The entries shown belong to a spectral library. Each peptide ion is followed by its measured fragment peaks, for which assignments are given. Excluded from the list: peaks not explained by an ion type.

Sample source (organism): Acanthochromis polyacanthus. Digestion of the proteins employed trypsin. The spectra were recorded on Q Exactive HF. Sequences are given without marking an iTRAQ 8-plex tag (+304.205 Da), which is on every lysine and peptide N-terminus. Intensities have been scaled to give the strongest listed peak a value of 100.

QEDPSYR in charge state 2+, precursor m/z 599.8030
    112.087|4 "imm. R-17"
    136.076|10 "imm. Y"
    157.097|6 "PS-28 internal"
    158.093|5 "y1-17"
    175.119|27 "y1"
    185.092|2 "PS internal"
    305.211|5 "whole tag"
    321.155|5 "y2-17"
    338.181|3 "y2"
    405.276|2 "a1"
    433.270|13 "b1"
    504.255|4 "y4-18"
    505.241|8 "y4-17"
    522.267|100 "y4"
    534.317|2 "a2"
    562.311|6 "b2"
    637.290|3 "y5"
    660.318|2 "b3-17"
    677.339|37 "b3"
    766.335|2 "y6"
Posterior probability: 99%

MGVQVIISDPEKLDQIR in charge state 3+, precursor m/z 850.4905
    101.071|31 "imm. Q"
    157.096|26 "GV internal"
    175.119|85 "y1"
    228.134|18 "VQ internal"
    285.155|19 "GVQ internal"
    288.202|12 "y2"
    305.209|46 "whole tag"
    384.223|18 "GVQV internal"
    408.253|16 "a1"
    416.261|100 "y3"
    436.250|75 "b1"
    493.271|42 "b2"
    531.289|21 "y4"
    564.339|20 "a3"
    592.341|66 "b3"
    644.371|24 "y5"
    651.886|78 "y8^2"
    720.400|93 "b4"
    819.468|90 "b5"
    887.507|19 "PEKLD internal"
    932.553|58 "b6"
    1045.641|26 "b7"
    1076.666|6 "y6"
    1123.114|7 "b15-17^2"
    1247.688|57 "b9"
    1302.771|73 "y8"
    1504.821|19 "y10"
Posterior probability: 99%

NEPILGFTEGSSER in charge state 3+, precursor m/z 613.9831
    102.055|10 "imm. E"
    175.119|52 "y1"
    305.209|25 "whole tag"
    391.188|24 "y3"
    419.253|28 "b1"
    520.302|11 "a2"
    535.247|45 "y5"
    548.296|100 "b2"
    645.348|20 "b3"
    664.289|23 "y6"
    730.438|18 "a4"
    758.433|46 "b4"
    765.337|25 "y7"
    871.515|9 "b5"
    912.403|11 "y8"
    928.539|14 "b6"
    951.404|6 "y9-18"
    969.424|35 "y9"
    1082.515|14 "y10"
Posterior probability: 99%

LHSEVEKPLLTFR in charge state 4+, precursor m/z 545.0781
    102.055|4 "imm. E"
    110.071|100 "imm. H"
    112.087|3 "imm. R-17"
    158.093|4 "y1-17"
    175.119|24 "y1"
    278.178|4 "b2^2"
    305.210|21 "whole tag"
    321.697|3 "b3^2"
    377.213|3 "b4-18^2"
    386.219|3 "b4^2"
    390.300|4 "a1"
    418.294|41 "b1"
    423.238|3 "y3"
    536.319|6 "y4"
    555.355|3 "b2"
    746.456|18 "y6"
Posterior probability: 99%

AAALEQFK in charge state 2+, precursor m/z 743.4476
    305.211|55 "whole tag"
    348.251|7 "a1"
    376.248|100 "b1"
    419.291|7 "a2"
    447.286|50 "b2"
    451.317|57 "y1"
    518.322|55 "b3"
    598.383|20 "y2"
    631.402|35 "b4"
    760.449|32 "b5"
    888.508|29 "b6"
    1110.651|9 "y7"
Posterior probability: 99%